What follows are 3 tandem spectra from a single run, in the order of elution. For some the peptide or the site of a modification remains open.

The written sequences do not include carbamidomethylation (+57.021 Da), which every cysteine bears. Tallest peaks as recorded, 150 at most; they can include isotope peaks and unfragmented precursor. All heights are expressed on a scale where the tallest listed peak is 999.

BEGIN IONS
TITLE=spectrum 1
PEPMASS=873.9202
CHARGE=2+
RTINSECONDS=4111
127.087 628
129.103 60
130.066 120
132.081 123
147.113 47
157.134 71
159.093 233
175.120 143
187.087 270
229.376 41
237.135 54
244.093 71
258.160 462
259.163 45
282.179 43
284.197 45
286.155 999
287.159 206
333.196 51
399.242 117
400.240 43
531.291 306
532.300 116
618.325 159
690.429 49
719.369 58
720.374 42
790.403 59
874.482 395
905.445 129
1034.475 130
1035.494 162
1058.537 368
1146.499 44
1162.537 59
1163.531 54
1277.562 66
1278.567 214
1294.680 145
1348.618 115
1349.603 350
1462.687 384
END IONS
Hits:
1) VWLADQEDATSPTWK (confident, 99%)
Peak annotations: 129.103 -> y1-H2O+; 147.113 -> y1+; 159.093 -> imm(W); 244.093 -> int DQ; 258.160 -> a2+; 259.163 -> a2+ M+1; 286.155 -> b2+; 287.159 -> b2+ M+1; 333.196 -> y2+; 399.242 -> b3+; 531.291 -> y4+; 618.325 -> y5+; 719.369 -> y6+; 720.374 -> y6+ M+1; 790.403 -> y7+; 905.445 -> y8+; 1034.475 -> y9+; 1162.537 -> y10+; 1163.531 -> y10+ M+1; 1277.562 -> y11+; 1348.618 -> y12+

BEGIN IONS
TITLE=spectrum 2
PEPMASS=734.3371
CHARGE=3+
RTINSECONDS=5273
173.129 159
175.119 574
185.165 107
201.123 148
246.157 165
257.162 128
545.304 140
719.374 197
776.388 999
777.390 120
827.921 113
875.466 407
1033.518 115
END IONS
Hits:
1) GGGLSDMFGGGMTSAVGSSGLAER (fairly confident, 90%)
Peak annotations: 173.129 -> int LS-CO; 175.119 -> y1+; 201.123 -> int LS; 545.304 -> y5+; 719.374 -> y7+; 776.388 -> y8+; 777.390 -> y8+ M+1; 875.466 -> y9+; 1033.518 -> y11+

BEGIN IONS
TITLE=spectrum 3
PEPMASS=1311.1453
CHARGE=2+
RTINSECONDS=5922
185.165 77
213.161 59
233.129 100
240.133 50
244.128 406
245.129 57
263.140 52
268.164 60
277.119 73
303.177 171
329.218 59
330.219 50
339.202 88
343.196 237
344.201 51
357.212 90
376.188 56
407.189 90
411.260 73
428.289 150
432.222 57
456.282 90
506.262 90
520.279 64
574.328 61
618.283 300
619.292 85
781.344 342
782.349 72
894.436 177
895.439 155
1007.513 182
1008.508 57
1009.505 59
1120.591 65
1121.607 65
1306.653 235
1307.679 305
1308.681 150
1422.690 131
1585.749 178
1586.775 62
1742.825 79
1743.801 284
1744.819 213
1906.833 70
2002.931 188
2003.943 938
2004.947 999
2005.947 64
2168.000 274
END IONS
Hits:
1) VLSGVYPYGSYEGEILLYGEEQR (tentative, 50%)
2) VLSGVYPYGTYDGEILLYGEEQR (tentative, 50%)
More than one sequence is compatible with the scan.
Peak annotations (first sequence): 185.165 -> a2+; 213.161 -> b2+; 244.128 -> int SGV; 245.129 -> int SGV M+1; 303.177 -> y2+; 329.218 -> a4+; 339.202 -> b4-H2O+; 357.212 -> b4+; 407.189 -> int SGVY; 428.289 -> a5+; 432.222 -> y3+; 456.282 -> b5+; 618.283 -> y5+; 619.292 -> y5+ M+1; 781.344 -> y6+; 782.349 -> y6+ M+1; 894.436 -> y7+; 895.439 -> y7+ M+1; 1007.513 -> y8+; 1008.508 -> y8+ M+1; 1009.505 -> y8+ M+2; 1120.591 -> y9+; 1306.653 -> y11+; 1742.825 -> y15+; 2002.931 -> y17+

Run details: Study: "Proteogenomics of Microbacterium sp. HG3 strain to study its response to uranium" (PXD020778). Sample species: Microbacterium sp. Conditions of this sample: strain: HG3. Protease: trypsin. The measurements were made on Q Exactive HF.